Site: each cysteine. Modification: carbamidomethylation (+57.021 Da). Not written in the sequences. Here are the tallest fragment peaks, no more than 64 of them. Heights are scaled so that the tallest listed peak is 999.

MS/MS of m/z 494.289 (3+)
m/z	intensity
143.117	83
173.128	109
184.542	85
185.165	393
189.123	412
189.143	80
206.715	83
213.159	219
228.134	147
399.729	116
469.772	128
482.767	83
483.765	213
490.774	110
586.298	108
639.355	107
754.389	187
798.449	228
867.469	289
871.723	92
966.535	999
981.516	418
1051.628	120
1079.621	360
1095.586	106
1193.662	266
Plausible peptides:
#1 VLDAVRGSPAINVAV	0.85
PTMs: none | Chemical formula: C65H113N19O20 | Calculated mass: 1479.8409 Da | Explained intensity: 63% | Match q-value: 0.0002 | From protein: Transthyretin (TTR, P02766) | Neutral mass: 1479.845 Da | Specificity: one end was not made by the enzyme
Explained peaks: y2 at 189.123; b2 at 213.159; b8 at 798.449; b8^2 at 399.729; b10 at 966.535; b10^2 at 483.765; b11 at 1079.621; b12 at 1193.662; a2 at 185.165; a11 at 1051.628; internal IN at 228.134

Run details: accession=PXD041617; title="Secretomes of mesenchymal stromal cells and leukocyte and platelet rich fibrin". The sample was taken from Homo sapiens. Conditions of this sample: material: L-PRF conditioned medium; extract: conditioned medium, 3 kDa ultrafiltration. enzyme=trypsin. Fragmentation was carried out by HCD, with LTQ Orbitrap Elite as the instrument.